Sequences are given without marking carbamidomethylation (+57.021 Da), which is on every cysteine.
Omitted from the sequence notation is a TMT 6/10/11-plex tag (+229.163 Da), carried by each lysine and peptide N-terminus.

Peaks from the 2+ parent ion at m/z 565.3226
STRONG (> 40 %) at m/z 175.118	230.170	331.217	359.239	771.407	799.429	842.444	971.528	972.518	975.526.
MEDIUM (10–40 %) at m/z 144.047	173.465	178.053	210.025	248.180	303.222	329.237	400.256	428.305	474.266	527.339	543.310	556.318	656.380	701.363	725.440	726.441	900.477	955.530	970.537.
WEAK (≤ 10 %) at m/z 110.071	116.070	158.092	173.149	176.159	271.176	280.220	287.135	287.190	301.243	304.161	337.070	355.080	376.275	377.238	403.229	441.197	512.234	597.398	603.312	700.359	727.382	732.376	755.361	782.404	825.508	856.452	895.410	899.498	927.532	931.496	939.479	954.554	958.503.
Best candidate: TPVEDAIR (confidence 0.99)
Mods: only the fixed ones
Chemical formula: C46[13C]4H85N12[15N]O16
Theoretical neutral mass: 1128.6342 Da
Explained intensity: 53%
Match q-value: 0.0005
Organism: Chaetomium thermophilum
Stretches of unproven order: P2-V3
Annotation: 158.092 -> y1-NH3+ | 175.118 -> y1+ | 230.170 -> tag ion | 271.176 -> y2-NH3+ | 303.222 -> a1+ | 331.217 -> b1+ | 359.239 -> y3+ | 441.197 -> internal-PVED | 474.266 -> y4+ | 512.234 -> internal-PVEDA | 527.339 -> b3+ | 556.318 -> parent-H2O++ | 603.312 -> y5+ | 656.380 -> b4+ | 771.407 -> b5+ | 782.404 -> y7-NH3+ | 799.429 -> y7+ | 842.444 -> b6+ | 927.532 -> a7+ | 955.530 -> b7+

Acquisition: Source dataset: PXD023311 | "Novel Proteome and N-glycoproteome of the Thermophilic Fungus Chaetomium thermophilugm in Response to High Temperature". Material from Thermochaetoides thermophila was analysed. Conditions of this sample: strain: CGMCC 3.17990; material: mycelium; medium: CCM medium; time: 3 days growth; temperature: 30, 50 and 55 °C mixed in one TMT set; fraction: 7. Cleavage enzyme: trypsin. The instrument was Q Exactive Plus, and the fragmentation method was HCD.